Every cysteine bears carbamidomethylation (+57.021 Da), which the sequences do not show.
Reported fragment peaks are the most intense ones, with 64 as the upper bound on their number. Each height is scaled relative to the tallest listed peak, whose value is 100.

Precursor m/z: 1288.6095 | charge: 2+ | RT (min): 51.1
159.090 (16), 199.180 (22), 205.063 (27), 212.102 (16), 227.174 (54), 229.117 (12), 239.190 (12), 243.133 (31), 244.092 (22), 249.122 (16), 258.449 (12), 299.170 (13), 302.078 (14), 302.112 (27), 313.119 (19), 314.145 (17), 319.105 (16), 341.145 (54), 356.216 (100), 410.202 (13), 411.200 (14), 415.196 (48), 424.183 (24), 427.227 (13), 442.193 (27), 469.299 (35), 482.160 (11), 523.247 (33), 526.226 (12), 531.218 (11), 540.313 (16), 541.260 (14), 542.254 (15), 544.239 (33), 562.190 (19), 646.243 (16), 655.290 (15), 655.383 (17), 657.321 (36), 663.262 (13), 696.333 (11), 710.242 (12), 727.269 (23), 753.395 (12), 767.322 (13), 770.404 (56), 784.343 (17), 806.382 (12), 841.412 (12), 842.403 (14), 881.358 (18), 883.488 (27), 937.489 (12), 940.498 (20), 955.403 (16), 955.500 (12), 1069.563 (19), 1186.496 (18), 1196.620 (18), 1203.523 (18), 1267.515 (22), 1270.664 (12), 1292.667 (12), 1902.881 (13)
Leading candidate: IIELWDLGQQIPNETVNENGM(+15.99)F (99%)
Modifications: oxidation on M21
Precursor error: -8.5 ppm
Explained intensity: 53%
Bond coverage: 11 of 21
Stretches of unproven order: P12-V16, N17-G20, M21-F22
Peak annotations:
| m/z | ion |
|---|---|
| 356.22 | b3 |
| 770.40 | b6 |
| 227.17 | b2 |
| 341.15 | int(PNE) |
| 415.20 | int(LWD) |
| 469.30 | b4 |
| 544.24 | int(ELWD) |
| 883.49 | b7 |
| 442.19 | int(PNET) |
| 727.27 | y6 |
| 199.18 | a2 |
| 1267.52 | y11 |
| 940.50 | b8 |
| 313.12 | y2 |
| 1203.52 | y11-CH4SO |
| 1196.62 | b10 |
| 655.38 | b5 |
| 314.15 | int(GQQ) |
| 159.09 | imm. W |
| 249.12 | y2-CH4SO |
| 319.11 | int(NGM(+15.99)) |
| 541.26 | int(PNETV) |
| 299.17 | int(LGQ) |
| 427.23 | int(LGQQ) |
| 710.24 | y6-NH3 |
| 1292.67 | b11-NH3 |

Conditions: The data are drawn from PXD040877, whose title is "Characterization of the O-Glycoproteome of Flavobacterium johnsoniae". This one is from Flavobacterium johnsoniae UW101. Sample conditions: strain: UW101; material: soluble fraction; extract: SDS-PAGE gel bands, trypsin digest. The enzyme used for digestion was trypsin. The spectra were recorded on Orbitrap Fusion Lumos.